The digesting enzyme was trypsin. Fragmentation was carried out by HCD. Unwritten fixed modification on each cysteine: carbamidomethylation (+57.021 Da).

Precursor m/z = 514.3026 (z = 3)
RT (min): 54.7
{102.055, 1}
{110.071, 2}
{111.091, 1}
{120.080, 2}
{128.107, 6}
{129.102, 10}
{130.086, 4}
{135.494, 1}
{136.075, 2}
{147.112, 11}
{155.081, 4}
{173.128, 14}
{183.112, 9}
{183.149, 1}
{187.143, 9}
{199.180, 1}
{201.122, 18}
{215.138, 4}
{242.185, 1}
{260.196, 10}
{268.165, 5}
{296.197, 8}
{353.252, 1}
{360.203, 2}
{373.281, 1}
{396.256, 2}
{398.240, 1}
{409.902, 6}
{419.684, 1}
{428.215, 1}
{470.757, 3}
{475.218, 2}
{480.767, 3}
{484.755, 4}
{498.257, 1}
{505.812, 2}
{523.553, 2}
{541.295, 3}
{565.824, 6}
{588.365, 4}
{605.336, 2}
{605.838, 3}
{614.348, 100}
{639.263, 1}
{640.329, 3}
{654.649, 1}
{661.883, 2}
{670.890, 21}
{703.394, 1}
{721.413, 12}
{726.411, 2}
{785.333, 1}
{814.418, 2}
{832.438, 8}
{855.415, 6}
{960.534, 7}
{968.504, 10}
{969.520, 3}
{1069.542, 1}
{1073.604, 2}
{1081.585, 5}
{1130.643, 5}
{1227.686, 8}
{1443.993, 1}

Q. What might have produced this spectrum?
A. VTLPGLKEDSQILK
Posterior probability: 0.99

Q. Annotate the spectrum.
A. 102.06 imm. E; 129.10 y1-H2O; 130.09 y1-NH3; 147.11 y1; 155.08 int PG; 173.13 a2; 183.11 b2-H2O; 187.14 y3²⁺; 201.12 b2; 215.14 int TL; 242.19 y2-H2O; 260.20 y2; 268.17 int LPG; 296.20 b3-H2O; 373.28 y3; 396.26 int PGLK; 409.90 y11³⁺; 480.77 y8²⁺; 565.82 y10²⁺; 588.37 y5; 605.34 y11-H2O²⁺; 605.84 y11-NH3²⁺; 614.35 y11²⁺; 640.33 int PGLKED; 661.88 y12-H2O²⁺; 670.89 y12²⁺; 703.39 y6; 721.41 y13²⁺; 814.42 y7-H2O; 832.44 y7; 960.53 y8; 1073.60 y9; 1130.64 y10; 1227.69 y11